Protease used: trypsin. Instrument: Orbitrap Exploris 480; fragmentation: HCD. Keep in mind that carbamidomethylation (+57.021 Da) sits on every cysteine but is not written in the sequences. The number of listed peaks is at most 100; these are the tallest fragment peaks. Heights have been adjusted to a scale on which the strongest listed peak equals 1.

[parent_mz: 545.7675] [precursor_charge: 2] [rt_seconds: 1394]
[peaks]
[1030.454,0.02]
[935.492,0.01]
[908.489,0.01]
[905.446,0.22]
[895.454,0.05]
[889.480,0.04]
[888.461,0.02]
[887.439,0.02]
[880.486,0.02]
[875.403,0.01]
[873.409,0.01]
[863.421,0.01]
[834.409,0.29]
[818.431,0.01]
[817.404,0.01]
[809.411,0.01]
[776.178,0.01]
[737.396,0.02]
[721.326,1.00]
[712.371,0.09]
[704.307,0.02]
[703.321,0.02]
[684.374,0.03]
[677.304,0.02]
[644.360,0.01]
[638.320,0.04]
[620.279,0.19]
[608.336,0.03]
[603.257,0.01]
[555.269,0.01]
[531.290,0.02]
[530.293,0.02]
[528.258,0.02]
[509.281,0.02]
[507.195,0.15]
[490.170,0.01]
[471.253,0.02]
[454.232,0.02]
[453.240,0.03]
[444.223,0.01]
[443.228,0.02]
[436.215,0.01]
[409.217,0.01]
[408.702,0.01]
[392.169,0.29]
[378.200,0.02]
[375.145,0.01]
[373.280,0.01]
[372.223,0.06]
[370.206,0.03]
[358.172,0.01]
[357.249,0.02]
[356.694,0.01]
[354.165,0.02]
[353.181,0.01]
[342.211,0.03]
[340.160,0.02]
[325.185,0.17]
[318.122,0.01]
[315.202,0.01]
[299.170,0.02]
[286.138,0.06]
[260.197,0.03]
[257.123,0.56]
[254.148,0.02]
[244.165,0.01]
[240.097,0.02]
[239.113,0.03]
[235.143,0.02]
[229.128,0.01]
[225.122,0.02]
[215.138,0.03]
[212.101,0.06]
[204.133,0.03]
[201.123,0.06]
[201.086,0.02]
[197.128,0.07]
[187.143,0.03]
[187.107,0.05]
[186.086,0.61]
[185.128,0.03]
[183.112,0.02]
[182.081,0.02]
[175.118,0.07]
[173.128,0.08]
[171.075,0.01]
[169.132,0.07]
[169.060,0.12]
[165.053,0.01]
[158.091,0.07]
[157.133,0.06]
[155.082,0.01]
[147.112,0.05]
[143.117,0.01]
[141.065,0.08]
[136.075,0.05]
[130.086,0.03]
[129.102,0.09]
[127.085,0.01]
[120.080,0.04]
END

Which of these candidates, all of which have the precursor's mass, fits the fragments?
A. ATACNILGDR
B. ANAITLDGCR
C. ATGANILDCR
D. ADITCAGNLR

ANAITLDGCR, candidate B.

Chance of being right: 99%
Peak assignments: y6 (721.326), b2 (186.086), b3 (257.123), y3 (392.169), y7 (834.409), y8 (905.446), y5 (620.279), y4 (507.195), b2-17 (169.060), y1 (175.118), a2 (158.091), internal IT-18 (197.128), internal AI-28 (157.133), internal LDG (286.138), b3-18 (239.113), b4 (370.206), b5-18 (453.240), internal IT-28 (187.143), internal AI (185.128), internal IT (215.138), a4 (342.211), internal NAI (299.170), b5 (471.253), b3-17 (240.097), b5-17 (454.232), y8-18 (887.439), y6-18 (703.321), y4-17 (490.170), y3-17 (375.145), b4-17 (353.181), y5-17 (603.257), y2-17 (318.122), y8-18(2+) (444.223), a3 (229.128), y7-18(2+) (408.702)